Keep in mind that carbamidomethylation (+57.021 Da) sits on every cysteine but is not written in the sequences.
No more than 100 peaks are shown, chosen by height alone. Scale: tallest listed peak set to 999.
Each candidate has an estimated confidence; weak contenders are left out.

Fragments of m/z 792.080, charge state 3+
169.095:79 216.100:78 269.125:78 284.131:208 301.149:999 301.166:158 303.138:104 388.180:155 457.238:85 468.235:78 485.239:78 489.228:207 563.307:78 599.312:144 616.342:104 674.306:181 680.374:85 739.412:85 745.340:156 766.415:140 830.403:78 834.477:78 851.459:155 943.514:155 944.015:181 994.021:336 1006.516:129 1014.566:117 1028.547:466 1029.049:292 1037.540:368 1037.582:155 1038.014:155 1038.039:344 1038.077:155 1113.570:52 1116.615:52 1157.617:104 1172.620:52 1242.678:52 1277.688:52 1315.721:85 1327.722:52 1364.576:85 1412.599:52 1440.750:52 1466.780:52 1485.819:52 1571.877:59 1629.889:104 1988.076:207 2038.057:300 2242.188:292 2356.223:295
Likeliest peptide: TNSSLLTSILTYHVVAGQTSPAN (prob. 90%)
Modifications: none
Matched intensity: 56%
Neutral mass: 2373.218 Da
Peptide ends: one end was not made by the enzyme
Stretches of unproven order: T1-N2, S3-L6, T7-V15, G17-Q18, P21-A22
Peaks accounted for: 169.095 int PA, 216.100 b2, 301.149 y3, 388.180 y4, 485.239 b5-H2O, 489.228 y5, 599.312 b6-NH3, 616.342 b6, 674.306 y7, 745.340 y8, 943.514 b18^2, 944.015 b18^2 13C, 994.021 b19^2, 1028.547 b20-H2O^2, 1029.049 b20-H2O^2 13C, 1037.540 b20^2, 1038.039 b20^2 13C, 1629.889 b15, 2242.188 b22

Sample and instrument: Recorded for this sample: organism: Mycobacterium bovis BCG; medium: Sauton medium; extract: SDS-PAGE gel band, in-gel trypsin digest. Proteins were subjected to digestion with trypsin. Instrument for these spectra: TripleTOF 5600.